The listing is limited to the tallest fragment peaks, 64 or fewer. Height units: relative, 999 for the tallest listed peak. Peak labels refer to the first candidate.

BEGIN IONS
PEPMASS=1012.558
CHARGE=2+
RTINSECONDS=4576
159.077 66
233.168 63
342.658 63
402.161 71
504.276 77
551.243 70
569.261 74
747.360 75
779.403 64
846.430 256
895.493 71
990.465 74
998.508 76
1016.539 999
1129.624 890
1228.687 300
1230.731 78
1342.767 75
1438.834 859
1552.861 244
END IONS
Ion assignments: y4 504.28; y6 +QD 747.36; y7 +V 846.43; y9 +GI 1016.54; y10 +L 1129.62; y11 +V 1228.69; y13 +PL 1438.83; y14 +N 1552.86; b9 895.49; y9-18 998.51; b6-17 569.26; b8-17 779.40; TG internal 159.08; TGEN internal 402.16
Proposed peptides:
* ALTGENPLVLGIVQDVTER - 0.90
Modifications: none
Formula: C88H150N24O30
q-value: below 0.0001
Source protein: Blue-light-activated histidine kinase (BruAb2_0636, Q577Y7)
Observed mass: 2023.101 Da
Order not shown by the fragments: A1-E5, P7-L8, G11-I12, Q14-D15, V16-R19

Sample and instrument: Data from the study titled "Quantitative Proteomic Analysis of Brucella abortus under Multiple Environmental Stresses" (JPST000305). The sample was taken from Brucella abortus. Sample conditions: strain: 104-M; material: cells. The peptides come from proteins digested with trypsin. Measurements were performed with Q Exactive as the instrument.